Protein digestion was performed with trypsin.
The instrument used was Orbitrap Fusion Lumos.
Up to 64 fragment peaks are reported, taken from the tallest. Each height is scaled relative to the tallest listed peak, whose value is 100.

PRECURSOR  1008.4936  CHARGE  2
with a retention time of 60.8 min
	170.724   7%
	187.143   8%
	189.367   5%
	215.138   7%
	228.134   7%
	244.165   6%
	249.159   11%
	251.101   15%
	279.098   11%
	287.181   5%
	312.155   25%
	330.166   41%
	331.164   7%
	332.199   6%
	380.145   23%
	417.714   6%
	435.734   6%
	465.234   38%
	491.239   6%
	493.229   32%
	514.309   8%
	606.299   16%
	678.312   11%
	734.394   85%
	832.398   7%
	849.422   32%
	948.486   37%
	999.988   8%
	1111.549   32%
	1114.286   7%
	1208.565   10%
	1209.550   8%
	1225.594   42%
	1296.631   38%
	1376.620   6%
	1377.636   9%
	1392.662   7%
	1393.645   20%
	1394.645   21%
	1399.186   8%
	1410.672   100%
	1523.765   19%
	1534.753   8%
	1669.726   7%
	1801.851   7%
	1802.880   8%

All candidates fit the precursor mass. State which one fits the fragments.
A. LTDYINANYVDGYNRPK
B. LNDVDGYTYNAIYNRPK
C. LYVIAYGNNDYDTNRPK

Pick A, LTDYINANYVDGYNRPK. b and y ions that find a matching peak: 14 for A, 3 for B and 2 for C.

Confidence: 99%
Annotated peaks: 244.17 is y2, 514.31 is y4, 734.39 is y6, 849.42 is y7, 948.49 is y8, 1111.55 is y9, 1225.59 is y10, 1296.63 is y11, 1410.67 is y12, 1523.77 is y13, 1801.85 is y15, 215.14 is b2, 330.17 is b3, 493.23 is b4, 832.40 is y7-17, 1208.57 is y10-17, 1392.66 is y12-18, 1393.65 is y12-17, 312.16 is b3-18, 187.14 is a2, 465.23 is a4, 999.99 is prec-17^2, 228.13 is IN internal, 251.10 is DY-28 internal, 279.10 is DY internal, 380.15 is TDY internal, 491.24 is GYNR internal, 1394.65 is y12-17 13C